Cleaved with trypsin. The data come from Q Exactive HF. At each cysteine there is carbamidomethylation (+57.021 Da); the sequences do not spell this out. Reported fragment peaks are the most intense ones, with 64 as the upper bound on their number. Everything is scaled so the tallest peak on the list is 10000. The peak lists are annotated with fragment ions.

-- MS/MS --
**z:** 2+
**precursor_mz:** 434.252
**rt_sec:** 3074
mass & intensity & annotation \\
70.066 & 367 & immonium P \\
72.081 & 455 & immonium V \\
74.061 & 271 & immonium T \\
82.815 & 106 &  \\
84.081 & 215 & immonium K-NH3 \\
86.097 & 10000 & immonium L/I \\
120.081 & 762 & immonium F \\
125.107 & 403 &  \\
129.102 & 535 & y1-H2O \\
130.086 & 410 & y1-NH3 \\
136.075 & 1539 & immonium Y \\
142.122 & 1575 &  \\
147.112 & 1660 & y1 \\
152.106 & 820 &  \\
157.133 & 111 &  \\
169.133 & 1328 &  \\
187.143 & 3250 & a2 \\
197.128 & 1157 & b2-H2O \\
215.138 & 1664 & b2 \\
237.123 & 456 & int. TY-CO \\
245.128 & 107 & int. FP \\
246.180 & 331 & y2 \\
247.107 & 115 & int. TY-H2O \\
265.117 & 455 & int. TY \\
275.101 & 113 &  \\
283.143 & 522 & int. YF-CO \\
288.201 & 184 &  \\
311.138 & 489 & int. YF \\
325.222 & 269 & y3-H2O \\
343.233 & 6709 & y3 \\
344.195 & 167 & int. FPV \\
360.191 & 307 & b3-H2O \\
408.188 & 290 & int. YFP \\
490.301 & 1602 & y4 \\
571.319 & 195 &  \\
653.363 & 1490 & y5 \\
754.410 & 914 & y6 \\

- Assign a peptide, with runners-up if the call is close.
  LTYFPVK
Est. probability: 0.99
Not ruled out: none

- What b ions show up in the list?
  b2.

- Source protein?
  glutathione transferase (100117248, A0A7M7H2A7), residues 6 to 12; the same sequence is also encoded elsewhere (other genes: 1).

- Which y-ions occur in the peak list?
  y1, y2, y3, y4, y5 and y6.

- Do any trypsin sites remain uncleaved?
  None.